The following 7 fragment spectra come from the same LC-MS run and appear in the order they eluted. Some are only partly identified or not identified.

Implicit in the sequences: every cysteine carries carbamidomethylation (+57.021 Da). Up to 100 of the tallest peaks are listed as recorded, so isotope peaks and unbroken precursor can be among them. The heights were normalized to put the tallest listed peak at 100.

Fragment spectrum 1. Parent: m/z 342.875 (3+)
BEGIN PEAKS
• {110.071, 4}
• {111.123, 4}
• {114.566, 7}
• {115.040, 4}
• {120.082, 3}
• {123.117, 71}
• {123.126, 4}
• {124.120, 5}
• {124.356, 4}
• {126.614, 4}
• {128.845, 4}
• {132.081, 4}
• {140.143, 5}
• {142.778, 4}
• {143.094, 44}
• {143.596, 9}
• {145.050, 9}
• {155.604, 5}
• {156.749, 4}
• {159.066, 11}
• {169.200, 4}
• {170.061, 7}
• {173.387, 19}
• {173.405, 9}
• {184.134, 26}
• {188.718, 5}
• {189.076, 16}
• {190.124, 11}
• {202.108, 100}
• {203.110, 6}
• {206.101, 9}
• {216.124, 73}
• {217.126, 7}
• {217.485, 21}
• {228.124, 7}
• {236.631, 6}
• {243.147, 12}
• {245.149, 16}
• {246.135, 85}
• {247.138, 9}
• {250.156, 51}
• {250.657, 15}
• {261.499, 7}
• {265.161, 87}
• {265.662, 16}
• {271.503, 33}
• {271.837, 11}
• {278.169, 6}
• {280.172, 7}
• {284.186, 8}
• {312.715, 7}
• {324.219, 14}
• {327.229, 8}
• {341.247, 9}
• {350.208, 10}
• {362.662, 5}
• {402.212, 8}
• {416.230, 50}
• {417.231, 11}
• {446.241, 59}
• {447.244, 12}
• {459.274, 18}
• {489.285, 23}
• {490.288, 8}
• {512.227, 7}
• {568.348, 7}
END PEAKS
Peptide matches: unidentified

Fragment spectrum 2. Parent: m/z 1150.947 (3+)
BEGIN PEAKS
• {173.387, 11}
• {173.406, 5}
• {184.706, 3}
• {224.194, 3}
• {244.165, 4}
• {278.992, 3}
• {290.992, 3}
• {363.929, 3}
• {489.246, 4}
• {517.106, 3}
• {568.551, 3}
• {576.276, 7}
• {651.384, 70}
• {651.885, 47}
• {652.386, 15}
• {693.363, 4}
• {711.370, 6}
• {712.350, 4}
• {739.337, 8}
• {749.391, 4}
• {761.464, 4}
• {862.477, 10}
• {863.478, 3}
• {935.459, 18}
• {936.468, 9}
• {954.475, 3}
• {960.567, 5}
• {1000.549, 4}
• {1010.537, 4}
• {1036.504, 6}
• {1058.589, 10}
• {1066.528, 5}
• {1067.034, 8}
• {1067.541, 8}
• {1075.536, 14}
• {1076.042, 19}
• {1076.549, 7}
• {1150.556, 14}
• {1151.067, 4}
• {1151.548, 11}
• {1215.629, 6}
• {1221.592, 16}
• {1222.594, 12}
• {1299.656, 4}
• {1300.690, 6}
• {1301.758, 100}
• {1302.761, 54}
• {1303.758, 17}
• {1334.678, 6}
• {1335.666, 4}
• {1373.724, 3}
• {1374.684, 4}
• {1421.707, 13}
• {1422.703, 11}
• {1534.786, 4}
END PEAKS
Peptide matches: unassigned

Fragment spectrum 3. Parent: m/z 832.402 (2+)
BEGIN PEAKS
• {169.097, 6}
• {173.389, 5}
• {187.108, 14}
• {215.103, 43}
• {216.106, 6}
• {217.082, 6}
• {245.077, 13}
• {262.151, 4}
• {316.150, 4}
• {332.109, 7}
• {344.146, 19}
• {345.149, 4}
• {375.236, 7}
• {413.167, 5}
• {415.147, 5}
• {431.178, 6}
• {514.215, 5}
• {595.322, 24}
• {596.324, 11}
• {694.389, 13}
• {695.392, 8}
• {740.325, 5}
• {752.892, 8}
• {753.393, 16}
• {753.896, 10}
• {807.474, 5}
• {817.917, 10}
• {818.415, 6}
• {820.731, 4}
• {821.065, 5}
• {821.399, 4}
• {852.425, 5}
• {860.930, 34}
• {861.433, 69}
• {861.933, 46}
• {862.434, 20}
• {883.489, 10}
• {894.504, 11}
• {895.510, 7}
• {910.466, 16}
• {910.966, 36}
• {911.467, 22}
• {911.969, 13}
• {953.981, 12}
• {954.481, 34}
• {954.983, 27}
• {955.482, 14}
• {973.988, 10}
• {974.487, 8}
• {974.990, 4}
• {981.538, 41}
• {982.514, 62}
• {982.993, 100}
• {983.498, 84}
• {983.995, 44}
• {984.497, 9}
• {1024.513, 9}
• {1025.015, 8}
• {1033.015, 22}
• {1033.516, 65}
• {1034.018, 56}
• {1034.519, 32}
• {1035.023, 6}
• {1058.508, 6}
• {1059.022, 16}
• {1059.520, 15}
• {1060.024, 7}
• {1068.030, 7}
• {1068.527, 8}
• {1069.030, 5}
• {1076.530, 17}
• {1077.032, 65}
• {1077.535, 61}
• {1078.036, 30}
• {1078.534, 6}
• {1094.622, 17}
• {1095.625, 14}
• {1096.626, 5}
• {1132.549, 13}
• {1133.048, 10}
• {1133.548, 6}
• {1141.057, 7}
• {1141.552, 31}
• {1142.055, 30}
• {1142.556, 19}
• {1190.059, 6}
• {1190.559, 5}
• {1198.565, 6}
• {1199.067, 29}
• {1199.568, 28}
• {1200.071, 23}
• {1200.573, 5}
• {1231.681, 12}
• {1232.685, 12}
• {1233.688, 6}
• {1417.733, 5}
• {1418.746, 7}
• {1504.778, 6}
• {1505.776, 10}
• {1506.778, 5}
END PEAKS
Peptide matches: unknown

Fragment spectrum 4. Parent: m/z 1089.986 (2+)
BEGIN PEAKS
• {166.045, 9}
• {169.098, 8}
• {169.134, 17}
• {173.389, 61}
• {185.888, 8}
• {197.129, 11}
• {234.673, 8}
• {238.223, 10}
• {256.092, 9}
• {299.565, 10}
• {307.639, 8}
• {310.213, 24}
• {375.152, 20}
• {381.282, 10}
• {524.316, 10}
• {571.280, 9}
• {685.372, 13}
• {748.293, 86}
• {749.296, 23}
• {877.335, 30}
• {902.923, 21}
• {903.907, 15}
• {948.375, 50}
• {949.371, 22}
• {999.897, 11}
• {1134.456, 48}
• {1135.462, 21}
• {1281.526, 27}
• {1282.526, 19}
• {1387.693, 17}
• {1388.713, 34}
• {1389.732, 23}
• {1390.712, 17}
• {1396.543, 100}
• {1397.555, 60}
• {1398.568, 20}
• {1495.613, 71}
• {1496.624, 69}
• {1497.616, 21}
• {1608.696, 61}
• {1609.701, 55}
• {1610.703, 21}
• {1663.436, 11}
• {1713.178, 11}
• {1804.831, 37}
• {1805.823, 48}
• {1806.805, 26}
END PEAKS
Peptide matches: unidentified

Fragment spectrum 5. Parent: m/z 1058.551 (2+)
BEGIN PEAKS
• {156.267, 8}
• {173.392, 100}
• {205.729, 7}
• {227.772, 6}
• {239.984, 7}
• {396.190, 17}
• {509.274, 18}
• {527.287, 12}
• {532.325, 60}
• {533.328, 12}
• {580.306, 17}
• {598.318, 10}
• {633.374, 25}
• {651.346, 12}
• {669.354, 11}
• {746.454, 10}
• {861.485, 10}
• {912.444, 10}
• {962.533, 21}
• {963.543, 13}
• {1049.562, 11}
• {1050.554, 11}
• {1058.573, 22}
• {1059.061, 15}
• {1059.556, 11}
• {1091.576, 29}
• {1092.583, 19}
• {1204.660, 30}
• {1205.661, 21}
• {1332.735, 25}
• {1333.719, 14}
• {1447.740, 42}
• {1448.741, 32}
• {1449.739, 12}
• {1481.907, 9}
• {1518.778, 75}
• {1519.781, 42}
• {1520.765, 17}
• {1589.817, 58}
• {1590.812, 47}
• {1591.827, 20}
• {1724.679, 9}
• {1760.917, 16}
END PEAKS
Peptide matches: no reliable match

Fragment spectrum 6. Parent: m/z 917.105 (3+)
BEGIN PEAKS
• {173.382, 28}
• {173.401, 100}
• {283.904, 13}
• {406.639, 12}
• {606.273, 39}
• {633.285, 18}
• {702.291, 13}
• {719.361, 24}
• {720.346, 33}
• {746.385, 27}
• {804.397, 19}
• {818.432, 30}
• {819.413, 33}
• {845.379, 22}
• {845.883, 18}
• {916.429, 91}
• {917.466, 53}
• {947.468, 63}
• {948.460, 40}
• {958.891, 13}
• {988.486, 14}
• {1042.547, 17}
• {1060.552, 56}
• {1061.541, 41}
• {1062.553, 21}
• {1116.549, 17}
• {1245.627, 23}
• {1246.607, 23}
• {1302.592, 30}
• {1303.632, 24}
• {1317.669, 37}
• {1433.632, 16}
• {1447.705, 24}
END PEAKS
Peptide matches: no reliable match

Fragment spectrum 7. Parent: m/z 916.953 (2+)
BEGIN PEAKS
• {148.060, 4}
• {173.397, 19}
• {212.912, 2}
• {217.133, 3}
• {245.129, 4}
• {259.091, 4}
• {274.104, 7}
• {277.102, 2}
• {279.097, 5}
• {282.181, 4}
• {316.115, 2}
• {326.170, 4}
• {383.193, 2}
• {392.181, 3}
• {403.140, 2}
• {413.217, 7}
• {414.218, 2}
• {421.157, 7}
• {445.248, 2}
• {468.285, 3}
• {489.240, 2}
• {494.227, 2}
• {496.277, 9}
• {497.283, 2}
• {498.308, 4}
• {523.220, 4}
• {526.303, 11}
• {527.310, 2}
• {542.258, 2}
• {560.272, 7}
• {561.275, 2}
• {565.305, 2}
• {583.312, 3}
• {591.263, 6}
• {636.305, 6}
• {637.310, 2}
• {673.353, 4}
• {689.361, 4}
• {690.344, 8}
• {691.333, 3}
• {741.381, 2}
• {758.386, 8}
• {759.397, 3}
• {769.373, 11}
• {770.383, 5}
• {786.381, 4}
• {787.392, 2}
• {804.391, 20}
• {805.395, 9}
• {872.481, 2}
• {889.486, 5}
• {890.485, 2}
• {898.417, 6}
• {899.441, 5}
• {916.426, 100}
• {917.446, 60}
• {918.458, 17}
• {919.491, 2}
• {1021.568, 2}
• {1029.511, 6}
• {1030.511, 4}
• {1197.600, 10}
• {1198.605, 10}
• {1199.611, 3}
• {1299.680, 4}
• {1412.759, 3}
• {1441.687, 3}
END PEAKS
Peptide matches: unassigned

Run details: Organism: Ferrimicrobium acidiphilum DSM 19497. Sample conditions: run type: fraction series; strain: DSM 19497; material: cells; fraction: basic reverse phase fraction 11. Protein cleavage by trypsin. MS2 spectra: HCD, acquired on Orbitrap Fusion.